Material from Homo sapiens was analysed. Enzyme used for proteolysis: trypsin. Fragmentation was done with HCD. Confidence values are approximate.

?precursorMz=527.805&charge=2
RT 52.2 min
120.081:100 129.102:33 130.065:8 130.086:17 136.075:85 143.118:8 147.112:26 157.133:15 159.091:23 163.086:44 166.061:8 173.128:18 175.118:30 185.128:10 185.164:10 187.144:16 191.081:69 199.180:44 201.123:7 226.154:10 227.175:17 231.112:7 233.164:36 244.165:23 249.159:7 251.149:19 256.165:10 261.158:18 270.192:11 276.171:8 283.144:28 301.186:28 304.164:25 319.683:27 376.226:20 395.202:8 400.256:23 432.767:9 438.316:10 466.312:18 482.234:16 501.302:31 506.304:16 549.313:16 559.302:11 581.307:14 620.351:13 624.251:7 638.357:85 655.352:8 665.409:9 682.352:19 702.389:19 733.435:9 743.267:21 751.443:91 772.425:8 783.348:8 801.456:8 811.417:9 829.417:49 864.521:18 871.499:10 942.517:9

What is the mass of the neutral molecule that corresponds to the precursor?
1053.595 Da, from (m/z − 1.00728) × 2.

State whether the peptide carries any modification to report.
Yes, it carries carbamylation on the N-terminus.

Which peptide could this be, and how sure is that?
1. [Carbamyl]-FIIHTVGPK	0.99

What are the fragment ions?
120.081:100 [imm F] 129.102:33 [y1-H2O] 130.065:8 [n/a] 130.086:17 [y1-NH3] 136.075:85 [n/a] 143.118:8 [n/a] 147.112:26 [y1] 157.133:15 [n/a] 159.091:23 [n/a] 163.086:44 [a1] 166.061:8 [n/a] 173.128:18 [int. TV-CO] 175.118:30 [n/a] 185.128:10 [n/a] 185.164:10 [n/a] 187.144:16 [n/a] 191.081:69 [b1] 199.180:44 [int. II-CO] 201.123:7 [int. TV] 226.154:10 [y2-H2O] 227.175:17 [int. II] 231.112:7 [n/a] 233.164:36 [n/a] 244.165:23 [y2] 249.159:7 [n/a] 251.149:19 [int. IH] 256.165:10 [n/a] 261.158:18 [n/a] 270.192:11 [n/a] 276.171:8 [a2] 283.144:28 [n/a] 301.186:28 [y3] 304.164:25 [b2] 319.683:27 [y6^2] 376.226:20 [y7^2] 395.202:8 [int. HTVG] 400.256:23 [y4] 432.767:9 [y8^2] 438.316:10 [n/a] 466.312:18 [n/a] 482.234:16 [n/a] 501.302:31 [y5] 506.304:16 [n/a] 549.313:16 [n/a] 559.302:11 [n/a] 581.307:14 [n/a] 620.351:13 [y6-H2O] 624.251:7 [n/a] 638.357:85 [y6] 655.352:8 [b5] 665.409:9 [n/a] 682.352:19 [n/a] 702.389:19 [n/a] 733.435:9 [y7-H2O] 743.267:21 [n/a] 751.443:91 [y7] 772.425:8 [n/a] 783.348:8 [n/a] 801.456:8 [n/a] 811.417:9 [n/a] 829.417:49 [n/a] 864.521:18 [y8] 871.499:10 [n/a] 942.517:9 [n/a]